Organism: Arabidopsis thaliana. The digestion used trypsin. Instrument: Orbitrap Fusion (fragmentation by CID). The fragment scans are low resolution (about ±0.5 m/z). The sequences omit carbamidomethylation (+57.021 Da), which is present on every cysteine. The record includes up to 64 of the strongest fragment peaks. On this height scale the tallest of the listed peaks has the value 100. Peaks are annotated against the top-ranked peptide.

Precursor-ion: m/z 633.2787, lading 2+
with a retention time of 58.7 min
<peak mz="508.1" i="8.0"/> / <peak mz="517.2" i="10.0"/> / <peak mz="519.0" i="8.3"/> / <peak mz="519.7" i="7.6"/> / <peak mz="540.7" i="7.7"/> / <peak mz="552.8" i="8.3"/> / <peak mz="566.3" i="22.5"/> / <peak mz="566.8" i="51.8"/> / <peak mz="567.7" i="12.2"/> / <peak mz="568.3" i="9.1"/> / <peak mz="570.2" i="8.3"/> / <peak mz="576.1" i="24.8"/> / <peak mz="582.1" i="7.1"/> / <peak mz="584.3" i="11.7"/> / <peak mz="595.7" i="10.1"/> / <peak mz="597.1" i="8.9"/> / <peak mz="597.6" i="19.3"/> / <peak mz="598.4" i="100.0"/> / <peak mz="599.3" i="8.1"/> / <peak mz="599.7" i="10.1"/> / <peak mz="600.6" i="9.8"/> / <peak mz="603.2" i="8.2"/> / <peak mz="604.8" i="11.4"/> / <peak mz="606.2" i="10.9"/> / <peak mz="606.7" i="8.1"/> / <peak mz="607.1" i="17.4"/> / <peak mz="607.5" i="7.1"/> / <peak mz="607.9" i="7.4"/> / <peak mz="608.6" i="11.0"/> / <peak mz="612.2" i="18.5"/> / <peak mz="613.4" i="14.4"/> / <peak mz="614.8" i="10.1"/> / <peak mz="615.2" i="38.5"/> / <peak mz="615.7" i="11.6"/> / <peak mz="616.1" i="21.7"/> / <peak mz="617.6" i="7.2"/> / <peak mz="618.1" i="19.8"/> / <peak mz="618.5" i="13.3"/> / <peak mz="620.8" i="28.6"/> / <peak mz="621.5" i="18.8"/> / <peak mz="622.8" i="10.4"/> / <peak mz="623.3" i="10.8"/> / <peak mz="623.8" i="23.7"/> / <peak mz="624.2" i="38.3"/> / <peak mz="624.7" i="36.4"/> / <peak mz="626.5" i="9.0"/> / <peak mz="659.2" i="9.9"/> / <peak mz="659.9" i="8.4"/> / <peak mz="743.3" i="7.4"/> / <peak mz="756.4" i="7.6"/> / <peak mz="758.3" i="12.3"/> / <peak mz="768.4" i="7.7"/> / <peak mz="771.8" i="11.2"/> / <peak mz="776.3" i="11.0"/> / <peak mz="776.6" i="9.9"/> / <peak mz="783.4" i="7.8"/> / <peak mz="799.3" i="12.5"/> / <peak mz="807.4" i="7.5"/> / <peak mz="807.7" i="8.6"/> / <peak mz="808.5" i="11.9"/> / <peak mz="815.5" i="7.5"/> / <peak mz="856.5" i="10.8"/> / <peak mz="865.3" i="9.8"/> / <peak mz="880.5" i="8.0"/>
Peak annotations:
y4: 508.1
y7 +EEV: 865.3
b6: 659.2
b7 +V: 758.3
precursor-H2O²⁺: 624.2
Proposed peptides:
1) (-17.03)-QFAAEEVSDMR: strong, 90%
Mods: cyclisation to pyroglutamate on the N-terminus | Formula: C53H80N14O20S | Monoisotopic mass: 1264.5394 Da | Explained intensity: 8% | Observed mass: 1264.543 Da